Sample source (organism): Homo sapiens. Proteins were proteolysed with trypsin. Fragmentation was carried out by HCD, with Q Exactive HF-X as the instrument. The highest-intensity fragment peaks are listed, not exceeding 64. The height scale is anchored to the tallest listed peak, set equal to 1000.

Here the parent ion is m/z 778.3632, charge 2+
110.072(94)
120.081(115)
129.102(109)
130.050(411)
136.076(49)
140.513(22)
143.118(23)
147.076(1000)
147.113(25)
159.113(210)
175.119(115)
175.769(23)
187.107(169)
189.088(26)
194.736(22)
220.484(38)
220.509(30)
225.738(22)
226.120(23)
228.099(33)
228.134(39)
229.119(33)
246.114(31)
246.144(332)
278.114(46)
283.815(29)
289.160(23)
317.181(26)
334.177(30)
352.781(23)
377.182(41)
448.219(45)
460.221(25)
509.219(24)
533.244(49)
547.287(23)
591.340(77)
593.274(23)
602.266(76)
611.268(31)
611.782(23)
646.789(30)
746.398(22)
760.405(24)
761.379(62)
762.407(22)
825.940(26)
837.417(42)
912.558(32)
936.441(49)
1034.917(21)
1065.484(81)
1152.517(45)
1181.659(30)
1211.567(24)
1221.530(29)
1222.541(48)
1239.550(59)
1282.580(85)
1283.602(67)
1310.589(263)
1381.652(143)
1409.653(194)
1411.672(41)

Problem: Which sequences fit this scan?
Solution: SVFSERTEESSAVQ
Posterior probability: 0.99

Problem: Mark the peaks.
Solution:
147.076 y1
246.144 y2
317.181 y3
611.782 y11 2+
187.107 b2
334.177 b3
936.441 b8
1065.484 b9
533.244 b9 2+
1152.517 b10
1239.550 b11
1310.589 b12
1409.653 b13
130.050 y1-NH3
228.134 y2-H2O
229.119 y2-NH3
1221.530 b11-H2O
611.268 b11-H2O 2+
646.789 b12-H2O 2+
159.113 a2
1381.652 a13
120.081 imm. F

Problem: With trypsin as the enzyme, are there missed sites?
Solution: 1; cleavage was missed after R6.

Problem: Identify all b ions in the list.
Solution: b2, b3, b8, b9, b10, b11, b12 and b13.

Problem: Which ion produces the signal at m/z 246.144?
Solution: The m/z 246.144 peak is y2, meaning the last 2 residues (VQ), charge 1+.